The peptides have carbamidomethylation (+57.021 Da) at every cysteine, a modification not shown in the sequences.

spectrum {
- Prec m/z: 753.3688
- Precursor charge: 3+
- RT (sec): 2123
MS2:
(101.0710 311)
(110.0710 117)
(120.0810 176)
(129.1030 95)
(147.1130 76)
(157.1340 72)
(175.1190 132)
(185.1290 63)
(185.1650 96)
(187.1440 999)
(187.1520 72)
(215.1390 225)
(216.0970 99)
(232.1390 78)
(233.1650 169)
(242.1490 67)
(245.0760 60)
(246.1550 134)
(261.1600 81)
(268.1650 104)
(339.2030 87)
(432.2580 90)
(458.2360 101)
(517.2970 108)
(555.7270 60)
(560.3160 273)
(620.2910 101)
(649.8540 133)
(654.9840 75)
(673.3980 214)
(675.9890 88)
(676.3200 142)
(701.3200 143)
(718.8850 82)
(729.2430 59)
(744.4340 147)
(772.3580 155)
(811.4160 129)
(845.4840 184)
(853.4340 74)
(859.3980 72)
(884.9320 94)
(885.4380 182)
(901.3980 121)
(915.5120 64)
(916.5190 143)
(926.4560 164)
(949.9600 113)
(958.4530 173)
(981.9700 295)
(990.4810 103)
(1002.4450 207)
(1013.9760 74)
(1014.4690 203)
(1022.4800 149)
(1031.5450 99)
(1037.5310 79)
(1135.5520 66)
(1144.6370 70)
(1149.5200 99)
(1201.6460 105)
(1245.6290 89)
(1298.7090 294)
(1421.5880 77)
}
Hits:
1) TLQM[Oxidation]M[Oxidation]GEHPGLDATAIQTVGR (prob. 99%)
Modifications: oxidation on M4 and oxidation on M5
Molecular formula: C93H156N28O33S2
Mass error: +0.6 ppm
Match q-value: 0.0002
Measured neutral mass: 2257.085 Da
Residues the ladder does not order: T1-L2, G6-H8, T18-V19
Explained peaks:
101.0710 imm Q
110.0710 imm H
175.1190 y(1)
187.1440 a(2)
215.1390 b(2)
232.1390 y(2)
242.1490 internal-LQ
268.1650 internal-PGL
432.2580 y(4)
560.3160 y(5)
649.8540 y(13)^2
673.3980 y(6)
744.4340 y(7)
811.4160 y(16)^2
845.4840 y(8)
884.9320 y(17)^2
885.4380 y(17)^2 M+1
916.5190 y(9)
926.4560 y(18)-CH4SO^2
958.4530 y(18)^2
990.4810 y(19)-CH4SO^2
1013.9760 b(19)^2
1022.4800 y(19)^2
1031.5450 y(10)
1144.6370 y(11)
1201.6460 y(12)
1298.7090 y(13)
Probably mixed in: ALTAFTEAGGEPDAR (2+), giving b(2) 185.1290, y(2) 246.1550, y(4) 458.2360, y(7) 701.3200, y(8) 772.3580, y(9) 901.3980, y(10) 1002.4450, y(11) 1149.5200

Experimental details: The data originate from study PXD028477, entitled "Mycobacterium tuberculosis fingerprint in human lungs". The study covers Homo sapiens and Mycobacterium tuberculosis H37Rv. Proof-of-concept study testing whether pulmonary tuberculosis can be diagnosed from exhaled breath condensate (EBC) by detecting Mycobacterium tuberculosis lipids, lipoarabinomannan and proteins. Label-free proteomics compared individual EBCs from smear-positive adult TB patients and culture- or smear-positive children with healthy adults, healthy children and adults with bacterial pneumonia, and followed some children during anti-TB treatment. Digested with trypsin. The experiment used Q Exactive HF-X as its mass spectrometer.